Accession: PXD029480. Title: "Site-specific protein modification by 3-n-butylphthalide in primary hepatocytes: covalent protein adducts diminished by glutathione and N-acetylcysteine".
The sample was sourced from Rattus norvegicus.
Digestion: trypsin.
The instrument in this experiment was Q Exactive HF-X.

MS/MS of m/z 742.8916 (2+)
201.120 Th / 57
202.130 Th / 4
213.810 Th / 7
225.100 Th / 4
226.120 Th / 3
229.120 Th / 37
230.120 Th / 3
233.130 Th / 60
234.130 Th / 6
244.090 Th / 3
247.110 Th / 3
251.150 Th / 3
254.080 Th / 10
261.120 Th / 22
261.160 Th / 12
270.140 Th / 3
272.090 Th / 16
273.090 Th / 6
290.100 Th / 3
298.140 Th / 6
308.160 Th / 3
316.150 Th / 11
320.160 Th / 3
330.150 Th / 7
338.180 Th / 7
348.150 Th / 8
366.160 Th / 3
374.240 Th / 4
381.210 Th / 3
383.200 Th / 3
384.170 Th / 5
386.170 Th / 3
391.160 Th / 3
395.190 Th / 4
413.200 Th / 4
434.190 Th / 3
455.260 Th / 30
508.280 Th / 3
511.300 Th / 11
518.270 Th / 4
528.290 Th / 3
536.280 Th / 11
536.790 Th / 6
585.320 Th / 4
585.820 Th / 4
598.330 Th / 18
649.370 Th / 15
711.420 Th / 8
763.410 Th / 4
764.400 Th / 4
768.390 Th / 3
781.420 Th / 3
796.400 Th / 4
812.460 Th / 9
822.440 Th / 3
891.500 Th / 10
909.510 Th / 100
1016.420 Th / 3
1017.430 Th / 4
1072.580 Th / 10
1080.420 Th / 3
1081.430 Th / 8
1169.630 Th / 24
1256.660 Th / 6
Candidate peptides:
#1 DLSPYPTISHINK - secure, 99%
Modifications: none; Formula: C67H105N17O21; Calculated mass: 1483.7671 Da; Mass error: +1.0 ppm; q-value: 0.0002; Source protein: Maleylacetoacetate isomerase (Gstz1, P57113); Organism: Rattus norvegicus; Order not shown by the fragments: D1-L2, N12-K13
Explained peaks: a2 at 201.120, SH internal at 225.100, b2 at 229.120, HI internal at 251.150, y2 at 261.160, b3-H2O at 298.140, b3 at 316.150, ISH internal at 338.180, y3 at 374.240, b4-H2O at 395.190, b4 at 413.200, y8 2+ at 455.260, y4 at 511.300, PTISH internal at 536.280, y9 2+ at 536.790, y10 2+ at 585.320, y10 2+ isotope at 585.820, y5 at 598.330, PTISHI internal at 649.370, y6 at 711.420, y7 at 812.460, y8-H2O at 891.500, y8 at 909.510, y9 at 1072.580, y10 at 1169.630, y11 at 1256.660